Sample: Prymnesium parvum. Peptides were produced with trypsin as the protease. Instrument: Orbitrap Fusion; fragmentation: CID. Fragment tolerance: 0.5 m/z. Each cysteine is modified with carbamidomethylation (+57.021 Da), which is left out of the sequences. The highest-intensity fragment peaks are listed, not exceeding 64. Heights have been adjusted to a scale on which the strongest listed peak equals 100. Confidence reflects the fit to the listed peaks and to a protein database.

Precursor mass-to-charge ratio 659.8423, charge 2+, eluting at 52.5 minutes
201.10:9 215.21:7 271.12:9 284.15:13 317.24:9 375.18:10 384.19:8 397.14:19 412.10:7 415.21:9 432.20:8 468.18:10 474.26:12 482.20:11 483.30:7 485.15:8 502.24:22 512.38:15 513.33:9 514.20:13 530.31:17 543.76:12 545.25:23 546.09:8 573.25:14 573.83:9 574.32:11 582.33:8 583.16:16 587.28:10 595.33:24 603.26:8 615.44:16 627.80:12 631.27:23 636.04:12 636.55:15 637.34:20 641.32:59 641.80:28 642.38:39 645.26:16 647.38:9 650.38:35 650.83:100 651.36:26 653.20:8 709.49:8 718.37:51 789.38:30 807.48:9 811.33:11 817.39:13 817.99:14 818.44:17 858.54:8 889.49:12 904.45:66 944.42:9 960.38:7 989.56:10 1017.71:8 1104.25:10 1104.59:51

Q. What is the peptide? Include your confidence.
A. LTSIDASENQLK
Assignment confidence: 0.99
Alternative assignments: none found

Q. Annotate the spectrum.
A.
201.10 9 unknown
215.21 7 b2
271.12 9 unknown
284.15 13 b3-H2O
317.24 9 unknown
375.18 10 unknown
384.19 8 unknown
397.14 19 unknown
412.10 7 unknown
415.21 9 b4
432.20 8 unknown
468.18 10 unknown
474.26 12 unknown
482.20 11 unknown
483.30 7 unknown
485.15 8 unknown
502.24 22 y4 or a5
512.38 15 unknown
513.33 9 unknown
514.20 13 unknown
530.31 17 b5
543.76 12 unknown
545.25 23 unknown
546.09 8 unknown
573.25 14 unknown
573.83 9 unknown
574.32 11 unknown
582.33 8 unknown
583.16 16 unknown
587.28 10 unknown
595.33 24 unknown
603.26 8 y11++
615.44 16 unknown
627.80 12 unknown
631.27 23 y5
636.04 12 unknown
636.55 15 unknown
637.34 20 unknown
641.32 59 unknown
641.80 28 unknown
642.38 39 unknown
645.26 16 unknown
647.38 9 unknown
650.38 35 unknown
650.83 100 parent-H2O++
651.36 26 unknown
653.20 8 unknown
709.49 8 unknown
718.37 51 y6
789.38 30 y7
807.48 9 unknown
811.33 11 unknown
817.39 13 b8
817.99 14 unknown
818.44 17 unknown
858.54 8 unknown
889.49 12 unknown
904.45 66 y8
944.42 9 unknown
960.38 7 unknown
989.56 10 unknown
1017.71 8 y9
1104.25 10 unknown
1104.59 51 y10

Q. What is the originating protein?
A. EF-hand domain-containing protein (AB1Y20_004680, A0AB34IX81), residues 22 to 33.

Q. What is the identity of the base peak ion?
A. m/z 650.83 is identified as parent-H2O++, representing the whole peptide after loss of water.

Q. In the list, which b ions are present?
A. b2, b4, b5 and b8.

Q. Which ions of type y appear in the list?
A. y5, y6, y7, y8, y9, y10 and y11.